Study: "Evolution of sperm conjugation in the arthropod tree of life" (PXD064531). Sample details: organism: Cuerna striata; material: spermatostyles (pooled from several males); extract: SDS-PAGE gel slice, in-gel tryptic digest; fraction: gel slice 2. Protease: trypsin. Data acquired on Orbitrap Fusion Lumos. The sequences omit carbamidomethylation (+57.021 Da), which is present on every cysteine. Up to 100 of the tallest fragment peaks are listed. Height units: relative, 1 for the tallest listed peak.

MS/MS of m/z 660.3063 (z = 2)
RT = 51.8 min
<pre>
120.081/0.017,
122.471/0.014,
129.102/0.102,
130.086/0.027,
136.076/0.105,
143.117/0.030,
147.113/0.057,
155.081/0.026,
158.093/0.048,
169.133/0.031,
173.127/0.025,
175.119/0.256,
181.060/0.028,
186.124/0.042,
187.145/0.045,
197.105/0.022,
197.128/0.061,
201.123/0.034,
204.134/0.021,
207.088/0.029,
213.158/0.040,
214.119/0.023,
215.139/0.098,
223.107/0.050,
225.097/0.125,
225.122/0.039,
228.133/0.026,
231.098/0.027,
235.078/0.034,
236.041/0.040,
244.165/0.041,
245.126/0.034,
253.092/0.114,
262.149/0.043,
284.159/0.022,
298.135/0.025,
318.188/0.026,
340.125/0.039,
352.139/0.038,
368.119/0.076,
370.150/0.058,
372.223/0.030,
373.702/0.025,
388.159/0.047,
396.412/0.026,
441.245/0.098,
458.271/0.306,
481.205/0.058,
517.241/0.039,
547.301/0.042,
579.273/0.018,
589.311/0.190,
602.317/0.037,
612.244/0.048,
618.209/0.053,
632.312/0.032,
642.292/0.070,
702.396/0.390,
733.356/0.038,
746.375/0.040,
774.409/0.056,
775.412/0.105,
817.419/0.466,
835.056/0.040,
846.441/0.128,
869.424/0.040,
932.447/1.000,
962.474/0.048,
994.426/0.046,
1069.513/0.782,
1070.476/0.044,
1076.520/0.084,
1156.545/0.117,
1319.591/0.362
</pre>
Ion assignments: y1 +R (175.119), y2 +S (262.149), y4 +PV (458.271), y5 +M (589.311), y6 +L (702.396), y7 +D (817.419), y8 +D (932.447), y9 +H (1069.513), y10 +S (1156.545), b3 +YSH (388.159), b5 +DD (618.209), y1-NH3 (158.093), y2-NH3 (245.126), y4-NH3 (441.245), b3-H2O (370.150), a2 (223.107), internal PV-CO (169.133), internal SH-CO (197.105), internal PV (197.128), internal SH-H2O (207.088), internal SH (225.097), internal HD (253.092), internal PVS (284.159), internal SHD (340.125), internal HDD (368.119), internal HDDL (481.205), imm. Y (136.076)
Peptide candidates:
1) YSHDDLMPVSR (0.99)
Modifications: none
Molecular formula: C56H86N16O19S
Calculated monoisotopic mass: 1318.5976 Da
Precursor mass error: +0.3 ppm
Explained intensity: 67%
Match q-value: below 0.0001
Precursor neutral mass: 1318.598 Da
Order taken from the database: P8-V9